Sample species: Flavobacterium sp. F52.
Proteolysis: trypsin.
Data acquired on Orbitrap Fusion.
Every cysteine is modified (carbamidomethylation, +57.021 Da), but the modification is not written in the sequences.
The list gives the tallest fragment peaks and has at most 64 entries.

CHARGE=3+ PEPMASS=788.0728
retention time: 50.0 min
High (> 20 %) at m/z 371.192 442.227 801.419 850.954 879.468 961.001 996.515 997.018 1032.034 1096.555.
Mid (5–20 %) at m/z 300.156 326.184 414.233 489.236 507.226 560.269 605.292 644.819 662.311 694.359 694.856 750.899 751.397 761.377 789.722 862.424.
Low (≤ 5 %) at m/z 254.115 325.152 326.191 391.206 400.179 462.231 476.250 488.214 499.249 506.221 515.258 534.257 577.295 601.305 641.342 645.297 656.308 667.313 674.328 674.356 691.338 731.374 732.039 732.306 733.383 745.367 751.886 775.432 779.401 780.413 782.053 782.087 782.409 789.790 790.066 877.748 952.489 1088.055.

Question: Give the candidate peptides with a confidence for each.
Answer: AVEAAYGVTIVSVNTMNVRPDR, 0.99

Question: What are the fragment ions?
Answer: 300.156 is b3; 371.192 is b4; 414.233 is a5; 442.227 is b5; 577.295 is a6; 601.305 is y10^2; 605.292 is b6; 644.819 is y11^2; 662.311 is b7; 694.359 is y12^2; 694.856 is y12^2 13C; 731.374 is y20^3; 733.383 is a8; 750.899 is y13^2; 751.397 is y13^2 13C; 761.377 is b8; 782.409 is parent-NH3^3; 801.419 is y14^2; 850.954 is y15^2; 862.424 is b9; 879.468 is y16^2; 952.489 is y17-NH3^2; 961.001 is y17^2; 996.515 is y18^2; 997.018 is y18^2 13C; 1032.034 is y19^2; 1088.055 is y20-NH3^2; 1096.555 is y20^2